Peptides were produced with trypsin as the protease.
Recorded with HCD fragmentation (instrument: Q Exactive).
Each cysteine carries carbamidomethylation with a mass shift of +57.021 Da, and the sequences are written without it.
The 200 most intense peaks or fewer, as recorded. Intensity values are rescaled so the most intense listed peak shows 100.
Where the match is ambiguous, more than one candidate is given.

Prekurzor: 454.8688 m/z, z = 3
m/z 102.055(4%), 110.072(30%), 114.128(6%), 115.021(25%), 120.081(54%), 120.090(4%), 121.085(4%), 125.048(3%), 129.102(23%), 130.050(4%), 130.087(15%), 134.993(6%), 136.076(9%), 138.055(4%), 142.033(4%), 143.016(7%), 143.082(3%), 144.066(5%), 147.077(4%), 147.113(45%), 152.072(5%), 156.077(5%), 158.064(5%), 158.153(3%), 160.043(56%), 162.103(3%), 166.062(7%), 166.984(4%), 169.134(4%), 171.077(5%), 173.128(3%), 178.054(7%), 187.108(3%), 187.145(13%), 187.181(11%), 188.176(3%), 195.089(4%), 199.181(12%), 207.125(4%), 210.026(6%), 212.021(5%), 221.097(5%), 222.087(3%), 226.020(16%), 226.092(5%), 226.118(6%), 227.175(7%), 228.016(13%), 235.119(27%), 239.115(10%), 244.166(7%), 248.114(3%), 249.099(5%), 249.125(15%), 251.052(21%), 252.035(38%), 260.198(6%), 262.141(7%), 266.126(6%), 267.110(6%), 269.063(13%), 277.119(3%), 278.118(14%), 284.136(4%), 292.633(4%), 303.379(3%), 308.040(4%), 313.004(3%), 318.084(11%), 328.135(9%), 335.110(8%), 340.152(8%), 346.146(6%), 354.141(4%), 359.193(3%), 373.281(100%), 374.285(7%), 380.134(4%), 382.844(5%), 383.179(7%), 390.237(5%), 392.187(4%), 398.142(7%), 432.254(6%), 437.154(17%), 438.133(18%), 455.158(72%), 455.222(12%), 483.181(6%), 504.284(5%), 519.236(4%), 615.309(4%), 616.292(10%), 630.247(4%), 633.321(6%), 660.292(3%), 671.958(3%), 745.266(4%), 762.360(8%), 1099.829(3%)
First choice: N[Deamidated]THEFDNNKDK, probability 90%
Modified residues: deamidation on N1
Calculated monoisotopic mass: 1361.5848 Da
Bond coverage: 9 of 10
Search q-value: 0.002
Measured neutral mass: 1361.585 Da
Residues the ladder does not order: N1-T2
Peak labels: 102.055 [imm. E]; 110.072 [imm. H]; 120.081 [imm. F]; 121.085 [imm. F isotope]; 129.102 [y1-H2O]; 130.087 [y1-NH3]; 147.113 [y1]; 187.108 [y3-NH3^2+]; 262.141 [y2]; 354.141 [b3]; 382.844 [y9^3+]; 390.237 [y3]; 483.181 [b4]; 504.284 [y4]; 630.247 [b5]; 745.266 [b6]